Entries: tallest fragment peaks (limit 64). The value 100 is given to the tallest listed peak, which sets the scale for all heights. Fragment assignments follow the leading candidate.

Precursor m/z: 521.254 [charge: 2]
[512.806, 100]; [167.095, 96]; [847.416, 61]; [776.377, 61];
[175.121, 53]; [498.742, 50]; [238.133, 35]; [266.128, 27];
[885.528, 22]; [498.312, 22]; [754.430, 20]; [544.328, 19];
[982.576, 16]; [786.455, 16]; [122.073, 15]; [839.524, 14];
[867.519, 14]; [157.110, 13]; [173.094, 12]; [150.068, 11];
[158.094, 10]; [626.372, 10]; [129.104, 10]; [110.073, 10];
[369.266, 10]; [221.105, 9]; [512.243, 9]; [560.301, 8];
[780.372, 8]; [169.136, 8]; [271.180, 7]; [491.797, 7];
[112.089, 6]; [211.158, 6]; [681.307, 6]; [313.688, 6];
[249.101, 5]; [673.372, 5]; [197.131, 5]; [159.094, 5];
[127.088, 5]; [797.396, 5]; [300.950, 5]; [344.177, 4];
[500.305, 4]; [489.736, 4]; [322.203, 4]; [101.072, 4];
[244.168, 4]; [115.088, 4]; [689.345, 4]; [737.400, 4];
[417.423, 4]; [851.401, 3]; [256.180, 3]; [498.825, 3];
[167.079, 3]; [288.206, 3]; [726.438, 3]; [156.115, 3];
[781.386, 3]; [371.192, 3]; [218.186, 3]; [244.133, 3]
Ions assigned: 175.12: y1, 560.30: y4, 689.35: y5, 776.38: y6, 847.42: y7, 266.13: b2, 681.31: b6, 157.11: y1-H2O, 158.09: y1-NH3, 344.18: y2-NH3, 167.10: a1, 238.13: a2, 512.24: prec-H2O²⁺, 101.07: imm Q, 110.07: imm H, 112.09: imm R-NH3, 159.09: imm W
Assignment: H[Carbamidomethyl]ASEQAWR - 75%; or [Carbamidomethyl]-HASEQAWR - 15%
Too few site-determining ions to place the modification firmly.
Protein's organism: Leuconostoc gelidum
Precursor neutral mass: 1040.493 Da

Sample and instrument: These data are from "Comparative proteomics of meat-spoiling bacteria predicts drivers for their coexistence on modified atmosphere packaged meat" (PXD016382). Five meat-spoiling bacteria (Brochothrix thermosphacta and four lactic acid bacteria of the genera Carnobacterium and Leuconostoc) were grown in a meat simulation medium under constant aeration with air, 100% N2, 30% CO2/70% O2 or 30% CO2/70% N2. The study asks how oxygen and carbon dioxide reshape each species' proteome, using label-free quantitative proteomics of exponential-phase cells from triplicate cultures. Sample conditions: material: bacterial cells; medium: meat simulation medium; time: exponential growth phase. Digestion was done with trypsin. Acquisition: HCD on Q Exactive HF-X.